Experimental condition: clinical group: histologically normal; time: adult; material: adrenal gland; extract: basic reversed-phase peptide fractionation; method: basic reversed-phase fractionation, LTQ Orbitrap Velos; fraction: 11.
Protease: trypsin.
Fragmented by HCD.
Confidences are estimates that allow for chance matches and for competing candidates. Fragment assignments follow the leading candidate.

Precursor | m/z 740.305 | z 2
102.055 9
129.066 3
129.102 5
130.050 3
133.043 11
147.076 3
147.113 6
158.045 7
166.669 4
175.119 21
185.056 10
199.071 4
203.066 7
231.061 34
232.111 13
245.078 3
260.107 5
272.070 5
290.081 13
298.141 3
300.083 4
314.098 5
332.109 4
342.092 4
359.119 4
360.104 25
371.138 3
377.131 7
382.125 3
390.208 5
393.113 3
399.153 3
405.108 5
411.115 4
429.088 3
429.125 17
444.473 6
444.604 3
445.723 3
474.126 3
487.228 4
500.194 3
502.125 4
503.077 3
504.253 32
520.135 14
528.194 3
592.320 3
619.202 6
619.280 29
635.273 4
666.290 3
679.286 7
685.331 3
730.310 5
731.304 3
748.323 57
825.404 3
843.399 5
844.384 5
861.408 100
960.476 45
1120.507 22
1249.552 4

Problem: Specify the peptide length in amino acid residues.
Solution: Number of residues: 12.

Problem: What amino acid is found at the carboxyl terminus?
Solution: That is arginine (R).

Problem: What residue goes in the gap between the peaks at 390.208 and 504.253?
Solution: Difference 114.045, in line with asparagine (N) (residue mass 114.043).

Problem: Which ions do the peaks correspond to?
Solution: Imm-E 102.06 | Imm-C(cam) 133.04 | y1 175.12 | a2 203.07 | b2 231.06 | C(cam)V-28 internal 232.11 | DE internal 245.08 | C(cam)V internal 260.11 | EC(cam)-18 internal 272.07 | EC(cam) internal 290.08 | a3 332.11 | b3-18 342.09 | EDN internal 359.12 | b3 360.10 | y3 390.21 | DEC(cam) internal 405.11 | y4-17 487.23 | b4-18 502.13 | y4 504.25 | b4 520.14 | b5 619.20 | y5 619.28 | y6-18 730.31 | parent-18^2 731.30 | y6 748.32 | y7-18 843.40 | y7-17 844.38 | y7 861.41 | y8 960.48 | y9 1120.51 | y10 1249.55

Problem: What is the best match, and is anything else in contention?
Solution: N(deam)DEC(cam)VLEDNSQR
Estimated probability: 99%
Not ruled out: none found

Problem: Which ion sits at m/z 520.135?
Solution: At m/z 520.135: b4, corresponding to the first 4 residues (NDEC), charge 1+.

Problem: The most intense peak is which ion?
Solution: m/z 861.408: y7, the last 7 residues (LEDNSQR), charge 1+.

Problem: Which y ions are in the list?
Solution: y1, y3, y4, y5, y6, y7, y8, y9 and y10.

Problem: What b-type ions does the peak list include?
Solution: b2, b3, b4 and b5.